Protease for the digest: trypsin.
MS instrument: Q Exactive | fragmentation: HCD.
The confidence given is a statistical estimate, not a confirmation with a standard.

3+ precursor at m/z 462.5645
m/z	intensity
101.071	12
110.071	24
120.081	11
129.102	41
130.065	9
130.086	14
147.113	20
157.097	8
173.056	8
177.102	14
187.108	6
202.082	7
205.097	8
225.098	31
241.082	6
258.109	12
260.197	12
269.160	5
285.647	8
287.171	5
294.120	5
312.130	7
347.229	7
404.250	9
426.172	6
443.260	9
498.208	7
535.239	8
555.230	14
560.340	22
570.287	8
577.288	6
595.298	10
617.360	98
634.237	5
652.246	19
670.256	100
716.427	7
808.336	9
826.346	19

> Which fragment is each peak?
147.11: y1 +K, 260.20: y2 +L, 347.23: y3 +S, 404.25: y4 +G, 560.34: y6 +VG, 617.36: y7 +G, 716.43: y8 +V, 225.10: b2 +HS, 312.13: b3 +S, 498.21: b4 +W, 555.23: b5 +G, 670.26: b6 +D, 826.35: b8 +VG, 129.10: y1-H2O, 130.09: y1-NH3, 443.26: y5-H2O, 294.12: b3-H2O, 652.25: b6-H2O, 808.34: b8-H2O, 157.10: int. VG, 173.06: int. GD, 202.08: int. GGS, 110.07: imm H

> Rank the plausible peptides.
{"HSSWGDVGVGGSLK": "99%"}

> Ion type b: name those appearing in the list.
b2, b3, b4, b5, b6 and b8.

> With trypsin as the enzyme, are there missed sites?
None were missed.

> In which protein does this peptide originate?
Starch-binding domain-containing protein 1 (STBD1, O95210), residues 209 to 222.